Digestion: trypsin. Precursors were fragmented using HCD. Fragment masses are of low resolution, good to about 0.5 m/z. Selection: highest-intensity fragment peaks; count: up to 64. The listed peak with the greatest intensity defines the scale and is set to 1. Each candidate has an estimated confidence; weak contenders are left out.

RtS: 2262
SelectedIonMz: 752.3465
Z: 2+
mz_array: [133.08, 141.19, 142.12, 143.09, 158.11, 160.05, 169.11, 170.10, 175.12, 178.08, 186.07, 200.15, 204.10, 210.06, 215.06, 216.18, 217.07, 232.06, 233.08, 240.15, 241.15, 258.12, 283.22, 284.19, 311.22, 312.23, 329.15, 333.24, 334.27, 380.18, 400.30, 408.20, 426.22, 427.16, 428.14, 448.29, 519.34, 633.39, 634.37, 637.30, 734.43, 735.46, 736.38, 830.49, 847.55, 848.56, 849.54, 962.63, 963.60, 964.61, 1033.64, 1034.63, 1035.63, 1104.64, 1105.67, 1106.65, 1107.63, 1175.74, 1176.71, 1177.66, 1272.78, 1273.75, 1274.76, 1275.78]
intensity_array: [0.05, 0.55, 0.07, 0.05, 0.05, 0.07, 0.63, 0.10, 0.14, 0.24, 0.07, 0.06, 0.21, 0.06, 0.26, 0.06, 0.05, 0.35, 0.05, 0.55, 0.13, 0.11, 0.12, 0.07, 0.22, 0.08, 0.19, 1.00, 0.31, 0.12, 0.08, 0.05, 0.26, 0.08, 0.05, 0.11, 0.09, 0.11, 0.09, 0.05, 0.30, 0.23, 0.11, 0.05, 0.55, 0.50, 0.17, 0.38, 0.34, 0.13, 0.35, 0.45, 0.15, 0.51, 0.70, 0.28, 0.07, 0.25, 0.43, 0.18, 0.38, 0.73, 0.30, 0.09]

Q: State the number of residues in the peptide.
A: Residue count: 15.

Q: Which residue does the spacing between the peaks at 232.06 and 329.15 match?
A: The match is proline (P): gap 97.09, residue mass 97.05.

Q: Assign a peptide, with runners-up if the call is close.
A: AC(+57.02)PAAADLTNADGTR
ID confidence: 0.99

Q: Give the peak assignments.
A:
y1	175.12
y3	333.24
y4	448.29
y5	519.34
y6	633.39
y7	734.43
y8	847.55
y9	962.63
y10	1033.64
y11	1104.64
y12	1175.74
y13	1272.78
y13^2+	637.30
b2	232.06
b3	329.15
b4	400.30
y1-NH3	158.11
y2-H2O	258.12
y8-NH3	830.49
b3-H2O	311.22
a2	204.10

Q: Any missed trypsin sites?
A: Zero missed sites.